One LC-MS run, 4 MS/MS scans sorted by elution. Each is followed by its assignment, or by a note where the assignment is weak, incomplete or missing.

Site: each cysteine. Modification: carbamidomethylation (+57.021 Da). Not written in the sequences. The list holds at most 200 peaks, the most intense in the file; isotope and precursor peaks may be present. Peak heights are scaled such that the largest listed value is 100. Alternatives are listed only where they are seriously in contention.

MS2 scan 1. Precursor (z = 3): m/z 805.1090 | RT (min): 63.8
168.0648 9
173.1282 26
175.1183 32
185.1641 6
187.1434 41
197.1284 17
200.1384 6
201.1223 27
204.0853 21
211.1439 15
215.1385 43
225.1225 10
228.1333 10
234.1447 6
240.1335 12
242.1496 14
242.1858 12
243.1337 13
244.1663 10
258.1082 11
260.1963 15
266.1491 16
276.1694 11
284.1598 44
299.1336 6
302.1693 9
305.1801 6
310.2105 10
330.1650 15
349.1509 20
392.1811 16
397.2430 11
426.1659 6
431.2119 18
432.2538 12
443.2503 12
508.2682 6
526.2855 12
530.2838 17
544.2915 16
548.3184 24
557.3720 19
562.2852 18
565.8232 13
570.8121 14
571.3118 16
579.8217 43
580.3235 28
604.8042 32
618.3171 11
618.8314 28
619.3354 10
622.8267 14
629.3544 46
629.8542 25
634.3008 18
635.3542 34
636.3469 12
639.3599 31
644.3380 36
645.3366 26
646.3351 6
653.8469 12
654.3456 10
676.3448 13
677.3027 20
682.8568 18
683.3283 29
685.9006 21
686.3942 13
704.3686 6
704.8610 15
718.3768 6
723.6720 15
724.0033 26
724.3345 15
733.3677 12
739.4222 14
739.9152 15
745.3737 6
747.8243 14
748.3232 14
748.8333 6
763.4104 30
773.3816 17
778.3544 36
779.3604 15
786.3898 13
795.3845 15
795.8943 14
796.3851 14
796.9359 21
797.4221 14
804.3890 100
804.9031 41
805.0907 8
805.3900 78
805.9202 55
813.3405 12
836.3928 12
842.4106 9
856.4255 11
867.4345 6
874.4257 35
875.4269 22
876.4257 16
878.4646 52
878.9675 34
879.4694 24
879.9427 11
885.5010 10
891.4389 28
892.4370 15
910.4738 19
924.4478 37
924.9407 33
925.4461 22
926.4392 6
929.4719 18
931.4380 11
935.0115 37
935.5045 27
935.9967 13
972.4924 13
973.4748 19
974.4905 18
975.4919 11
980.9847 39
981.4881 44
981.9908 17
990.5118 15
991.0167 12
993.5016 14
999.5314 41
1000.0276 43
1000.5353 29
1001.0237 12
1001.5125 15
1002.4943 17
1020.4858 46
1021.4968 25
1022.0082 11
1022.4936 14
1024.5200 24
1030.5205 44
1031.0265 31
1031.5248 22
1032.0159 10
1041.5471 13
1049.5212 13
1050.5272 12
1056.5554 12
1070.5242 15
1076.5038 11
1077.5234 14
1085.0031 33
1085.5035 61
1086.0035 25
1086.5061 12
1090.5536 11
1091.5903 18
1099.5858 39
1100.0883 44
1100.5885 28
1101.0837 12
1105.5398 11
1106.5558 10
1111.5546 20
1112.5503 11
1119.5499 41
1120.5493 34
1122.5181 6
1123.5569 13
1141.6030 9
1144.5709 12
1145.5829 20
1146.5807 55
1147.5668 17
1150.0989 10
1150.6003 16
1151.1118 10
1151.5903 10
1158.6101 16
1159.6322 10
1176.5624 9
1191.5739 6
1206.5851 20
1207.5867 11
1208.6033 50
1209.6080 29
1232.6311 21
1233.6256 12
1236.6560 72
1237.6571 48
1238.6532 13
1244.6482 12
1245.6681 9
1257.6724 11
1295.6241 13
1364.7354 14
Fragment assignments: [(260.1963, "y2+"), (187.1434, "y3++"), (557.3720, "y5+"), (1236.6560, "y12+"), (618.8314, "y12++"), (1364.7354, "y13+"), (739.4222, "y14++"), (796.9359, "y15++"), (878.4646, "y16++"), (935.0115, "y17++"), (999.5314, "y18++"), (1099.5858, "y20++"), (1150.0989, "y21++"), (215.1385, "b2+"), (302.1693, "b3+"), (544.2915, "b5+"), (242.1858, "y2-H2O+"), (990.5118, "y18-H2O++"), (1141.6030, "y21-NH3++"), (197.1284, "b2-H2O+"), (284.1598, "b3-H2O+"), (397.2430, "b4-H2O+"), (526.2855, "b5-H2O+"), (1159.6322, "b10-NH3+"), (579.8217, "b10-H2O++"), (330.1650, "internal SIE"), (392.1811, "internal IYD"), (431.2119, "internal TSIE"), (443.2503, "internal SIEI"), (580.3235, "b10-H2O++ isotope"), (619.3354, "y12++ isotope"), (878.9675, "y16++ isotope"), (879.4694, "y16++ 2nd isotope"), (991.0167, "y18-H2O++ isotope"), (1000.0276, "y18++ isotope"), (1000.5353, "y18++ 2nd isotope"), (1100.0883, "y20++ isotope"), (1100.5885, "y20++ 2nd isotope"), (1101.0837, "y20++ 3rd isotope"), (1150.6003, "y21++ isotope"), (1151.1118, "y21++ 2nd isotope"), (1237.6571, "y12+ isotope"), (1238.6532, "y12+ 2nd isotope")]
Call: ITSIEIYDLKPEGHSATPSILK via the M+1 peak 99%
Molecular formula: C109H178N26O35; Cleavages seen: 13 of 21; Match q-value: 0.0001; Organism: Nasonia vitripennis; Order not fixed by the main ion series: P11-T17, P18-S19, L21-K22

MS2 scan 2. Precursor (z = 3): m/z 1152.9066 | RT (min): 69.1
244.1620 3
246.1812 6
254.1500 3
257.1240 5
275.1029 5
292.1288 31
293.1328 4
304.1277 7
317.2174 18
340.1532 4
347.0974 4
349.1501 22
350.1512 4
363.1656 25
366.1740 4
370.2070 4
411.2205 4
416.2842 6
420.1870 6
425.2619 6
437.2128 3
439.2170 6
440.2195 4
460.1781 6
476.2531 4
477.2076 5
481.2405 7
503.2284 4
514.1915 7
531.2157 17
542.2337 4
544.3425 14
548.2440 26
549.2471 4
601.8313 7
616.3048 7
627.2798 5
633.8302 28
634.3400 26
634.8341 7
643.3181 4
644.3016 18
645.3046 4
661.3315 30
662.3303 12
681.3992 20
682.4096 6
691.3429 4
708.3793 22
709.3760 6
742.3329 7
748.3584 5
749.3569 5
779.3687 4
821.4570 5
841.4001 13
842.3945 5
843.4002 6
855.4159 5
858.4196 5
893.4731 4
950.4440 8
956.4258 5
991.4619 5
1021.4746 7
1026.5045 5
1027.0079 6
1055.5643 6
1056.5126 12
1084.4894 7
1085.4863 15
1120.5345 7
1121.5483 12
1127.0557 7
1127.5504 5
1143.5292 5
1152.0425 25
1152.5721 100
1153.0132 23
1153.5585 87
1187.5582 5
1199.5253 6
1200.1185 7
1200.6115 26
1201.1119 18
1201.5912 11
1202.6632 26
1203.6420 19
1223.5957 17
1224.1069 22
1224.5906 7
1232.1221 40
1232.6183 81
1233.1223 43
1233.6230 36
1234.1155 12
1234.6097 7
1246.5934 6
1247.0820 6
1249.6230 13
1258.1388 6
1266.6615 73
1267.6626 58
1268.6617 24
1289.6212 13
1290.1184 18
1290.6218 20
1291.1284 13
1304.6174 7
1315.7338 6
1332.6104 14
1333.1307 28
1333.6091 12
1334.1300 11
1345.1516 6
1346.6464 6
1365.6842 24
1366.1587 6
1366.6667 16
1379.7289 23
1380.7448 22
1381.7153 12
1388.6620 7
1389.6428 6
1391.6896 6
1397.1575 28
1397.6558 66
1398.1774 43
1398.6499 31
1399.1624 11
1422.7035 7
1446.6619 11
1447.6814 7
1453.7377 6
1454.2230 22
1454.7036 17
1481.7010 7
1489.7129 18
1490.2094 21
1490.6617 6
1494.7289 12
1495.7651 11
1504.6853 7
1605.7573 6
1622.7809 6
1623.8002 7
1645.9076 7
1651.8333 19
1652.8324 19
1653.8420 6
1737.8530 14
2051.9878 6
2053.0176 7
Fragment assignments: [(246.1812, "y2+"), (317.2174, "y3+"), (416.2842, "y4+"), (544.3425, "y5+"), (681.3992, "y6+"), (1055.5643, "y9+"), (1266.6615, "y11+"), (633.8302, "y11++"), (1379.7289, "y12+"), (1737.8530, "y15+"), (2051.9878, "y18+"), (1026.5045, "y18++"), (1232.1221, "y22++"), (1289.6212, "y23++"), (1397.1575, "y25++"), (1453.7377, "y26++"), (349.1501, "b3+"), (477.2076, "b4+"), (548.2440, "b5+"), (661.3315, "b6+"), (748.3584, "b7+"), (991.4619, "b9+"), (1489.7129, "b14+"), (1202.6632, "y11-CH4SO+"), (1249.6230, "y11-NH3+"), (601.8313, "y11-CH4SO++"), (1200.1185, "y22-CH4SO++"), (1223.5957, "y22-NH3++"), (1345.1516, "y24-NH3++"), (1388.6620, "y25-NH3++"), (460.1781, "b4-NH3+"), (531.2157, "b5-NH3+"), (643.3181, "b6-H2O+"), (644.3016, "b6-NH3+"), (858.4196, "b8-H2O+"), (1446.6619, "b26-H2O++"), (363.1656, "internal YQA"), (420.1870, "internal QYQ"), (350.1512, "b3+ isotope"), (549.2471, "b5+ isotope"), (645.3046, "b6-NH3+ isotope"), (662.3303, "b6+ isotope"), (749.3569, "b7+ isotope"), (1027.0079, "y18++ isotope"), (1200.6115, "y22-CH4SO++ isotope"), (1201.1119, "y22-CH4SO++ 2nd isotope"), (1224.1069, "y22-NH3++ isotope"), (1232.6183, "y22++ isotope"), (1233.1223, "y22++ 2nd isotope"), (1233.6230, "y22++ 3rd isotope"), (1267.6626, "y11+ isotope"), (1268.6617, "y11+ 2nd isotope"), (1290.1184, "y23++ isotope"), (1290.6218, "y23++ 2nd isotope"), (1291.1284, "y23++ 3rd isotope"), (1397.6558, "y25++ isotope")]
Call: GQYQALSQDPNSLSNLDQDLPNNM(ox)IHQVAVK via the M+3 peak 75%; or GQYQALSQ(deam)DPNSLSNLDQDLPNNM(ox)IHQVAVK via the M+2 peak 10%; or GQYQALSQDPN(deam)SLSNLDQDLPNNM(ox)IHQVAVK via the M+2 peak 10%

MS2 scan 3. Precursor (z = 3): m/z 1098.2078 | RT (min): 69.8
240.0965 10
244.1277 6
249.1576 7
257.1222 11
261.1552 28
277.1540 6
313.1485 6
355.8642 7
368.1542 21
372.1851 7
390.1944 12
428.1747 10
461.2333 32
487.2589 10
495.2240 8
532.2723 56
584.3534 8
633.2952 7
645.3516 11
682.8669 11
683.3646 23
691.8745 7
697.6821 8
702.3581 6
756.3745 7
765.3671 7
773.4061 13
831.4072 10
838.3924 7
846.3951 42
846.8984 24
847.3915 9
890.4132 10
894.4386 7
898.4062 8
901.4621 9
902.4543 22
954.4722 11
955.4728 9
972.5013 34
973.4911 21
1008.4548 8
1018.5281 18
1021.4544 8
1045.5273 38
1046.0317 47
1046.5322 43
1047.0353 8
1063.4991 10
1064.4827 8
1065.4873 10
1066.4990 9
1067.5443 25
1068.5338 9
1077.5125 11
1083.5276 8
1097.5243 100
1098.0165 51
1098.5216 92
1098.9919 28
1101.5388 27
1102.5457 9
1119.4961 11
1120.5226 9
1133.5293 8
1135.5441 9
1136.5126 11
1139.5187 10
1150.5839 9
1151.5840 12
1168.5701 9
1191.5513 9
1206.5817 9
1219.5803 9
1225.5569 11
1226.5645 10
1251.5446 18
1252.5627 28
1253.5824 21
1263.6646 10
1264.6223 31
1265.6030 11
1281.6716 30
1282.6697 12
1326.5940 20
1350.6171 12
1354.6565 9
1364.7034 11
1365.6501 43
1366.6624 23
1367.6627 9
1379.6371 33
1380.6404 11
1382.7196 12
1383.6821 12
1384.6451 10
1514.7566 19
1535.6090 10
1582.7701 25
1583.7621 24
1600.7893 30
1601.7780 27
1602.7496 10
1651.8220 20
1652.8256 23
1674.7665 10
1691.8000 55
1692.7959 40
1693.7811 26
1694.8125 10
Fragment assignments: [(261.1552, "y2+"), (390.1944, "y3+"), (461.2333, "y4+"), (532.2723, "y5+"), (645.3516, "y6+"), (773.4061, "y7+"), (901.4621, "y8+"), (972.5013, "y9+"), (1101.5388, "y10+"), (1264.6223, "y11+"), (1379.6371, "y12+"), (1691.8000, "y15+"), (846.3951, "y15++"), (277.1540, "b2+"), (954.4722, "b8+"), (1067.5443, "b9+"), (1281.6716, "b11+"), (1382.7196, "b12+"), (691.8745, "b12++"), (1600.7893, "b14+"), (244.1277, "y2-NH3+"), (372.1851, "y3-H2O+"), (756.3745, "y7-NH3+"), (1083.5276, "y10-H2O+"), (1674.7665, "y15-NH3+"), (1150.5839, "b10-H2O+"), (1151.5840, "b10-NH3+"), (1263.6646, "b11-H2O+"), (1364.7034, "b12-H2O+"), (682.8669, "b12-H2O++"), (683.3646, "b12-NH3++"), (1582.7701, "b14-H2O+"), (249.1576, "a2+"), (257.1222, "internal QQ"), (313.1485, "internal PSQ"), (428.1747, "internal PSQD"), (846.8984, "y15++ isotope"), (955.4728, "b8+ isotope"), (1102.5457, "y10+ isotope"), (1282.6697, "b11+ isotope"), (1380.6404, "y12+ isotope"), (1583.7621, "b14-H2O+ isotope"), (1692.7959, "y15+ isotope")]
Call: YLLQNGHQLTLTMSPSQDYEAQQIAAENK via the M+1 peak 99%
Molecular formula: C142H223N39O49S; Cleavages seen: 17 of 28; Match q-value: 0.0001; Organism: Nasonia vitripennis; Order not fixed by the main ion series: Y1-L2, L3-Q8, T10-L11, M13-S14, P15-Q17, N28-K29

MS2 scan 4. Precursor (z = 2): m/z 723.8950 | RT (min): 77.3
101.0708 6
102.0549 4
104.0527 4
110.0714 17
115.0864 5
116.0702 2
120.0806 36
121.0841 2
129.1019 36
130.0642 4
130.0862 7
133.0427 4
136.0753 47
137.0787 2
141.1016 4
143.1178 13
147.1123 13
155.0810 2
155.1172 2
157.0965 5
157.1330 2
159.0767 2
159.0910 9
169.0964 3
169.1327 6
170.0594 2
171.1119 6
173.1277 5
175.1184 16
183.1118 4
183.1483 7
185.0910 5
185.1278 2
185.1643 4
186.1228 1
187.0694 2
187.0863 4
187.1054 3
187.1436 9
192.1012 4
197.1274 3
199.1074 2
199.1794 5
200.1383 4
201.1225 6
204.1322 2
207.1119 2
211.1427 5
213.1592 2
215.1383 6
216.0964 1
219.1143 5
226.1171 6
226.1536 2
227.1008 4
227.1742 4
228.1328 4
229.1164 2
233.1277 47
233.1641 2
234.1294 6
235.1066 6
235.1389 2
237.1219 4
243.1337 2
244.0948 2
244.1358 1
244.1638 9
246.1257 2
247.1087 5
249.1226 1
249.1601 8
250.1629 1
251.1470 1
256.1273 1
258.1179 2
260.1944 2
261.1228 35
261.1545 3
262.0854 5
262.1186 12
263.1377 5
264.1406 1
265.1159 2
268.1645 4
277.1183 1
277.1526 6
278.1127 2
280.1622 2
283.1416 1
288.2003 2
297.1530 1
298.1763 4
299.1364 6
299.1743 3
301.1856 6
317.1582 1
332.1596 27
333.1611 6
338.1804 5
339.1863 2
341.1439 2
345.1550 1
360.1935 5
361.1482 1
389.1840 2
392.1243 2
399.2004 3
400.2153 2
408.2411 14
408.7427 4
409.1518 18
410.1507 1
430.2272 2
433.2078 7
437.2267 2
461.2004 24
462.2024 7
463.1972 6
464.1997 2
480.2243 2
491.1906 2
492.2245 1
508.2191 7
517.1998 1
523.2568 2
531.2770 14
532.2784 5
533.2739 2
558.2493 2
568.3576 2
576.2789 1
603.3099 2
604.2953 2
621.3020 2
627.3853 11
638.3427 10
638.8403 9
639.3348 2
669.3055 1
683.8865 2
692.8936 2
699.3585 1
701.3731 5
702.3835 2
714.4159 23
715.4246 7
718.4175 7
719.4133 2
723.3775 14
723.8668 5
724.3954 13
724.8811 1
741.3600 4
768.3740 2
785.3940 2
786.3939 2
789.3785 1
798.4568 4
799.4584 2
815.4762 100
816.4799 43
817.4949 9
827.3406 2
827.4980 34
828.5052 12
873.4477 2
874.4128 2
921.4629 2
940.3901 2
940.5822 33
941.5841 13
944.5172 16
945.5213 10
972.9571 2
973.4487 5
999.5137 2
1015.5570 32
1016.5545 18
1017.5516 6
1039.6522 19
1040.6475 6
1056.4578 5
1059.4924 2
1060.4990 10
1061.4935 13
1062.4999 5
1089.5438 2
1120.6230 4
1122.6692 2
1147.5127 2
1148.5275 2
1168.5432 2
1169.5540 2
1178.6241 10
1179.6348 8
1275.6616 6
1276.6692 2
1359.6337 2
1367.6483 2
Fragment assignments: [(175.1184, "y1+"), (288.2003, "y2+"), (718.4175, "y6+"), (815.4762, "y7+"), (408.2411, "y7++"), (944.5172, "y8+"), (1015.5570, "y9+"), (1178.6241, "y10+"), (1275.6616, "y11+"), (638.3427, "y11++"), (171.1119, "b2+"), (268.1645, "b3+"), (798.4568, "y7-NH3+"), (143.1178, "a2+"), (332.1596, "internal PYA"), (461.2004, "internal PYAE"), (102.0549, "immonium E"), (136.0753, "immonium Y"), (137.0787, "immonium Y isotope"), (333.1611, "internal PYA isotope"), (408.7427, "y7++ isotope"), (462.2024, "internal PYAE isotope"), (638.8403, "y11++ isotope"), (799.4584, "y7-NH3+ isotope"), (816.4799, "y7+ isotope"), (945.5213, "y8+ isotope"), (1016.5545, "y9+ isotope"), (1017.5516, "y9+ 2nd isotope"), (1179.6348, "y10+ isotope"), (1276.6692, "y11+ isotope")]
Call: GIPYAEPPLGYLR via the M+1 peak 99%
Molecular formula: C69H104N16O18; Cleavages seen: 8 of 12; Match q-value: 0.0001; Organism: Nasonia vitripennis; Order not fixed by the main ion series: G1-I2, P8-Y11

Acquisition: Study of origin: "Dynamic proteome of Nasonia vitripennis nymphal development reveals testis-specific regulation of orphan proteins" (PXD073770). In terms of species, the sample is from Nasonia vitripennis. The proteins were cleaved with trypsin. Acquisition was done on Q Exactive HF.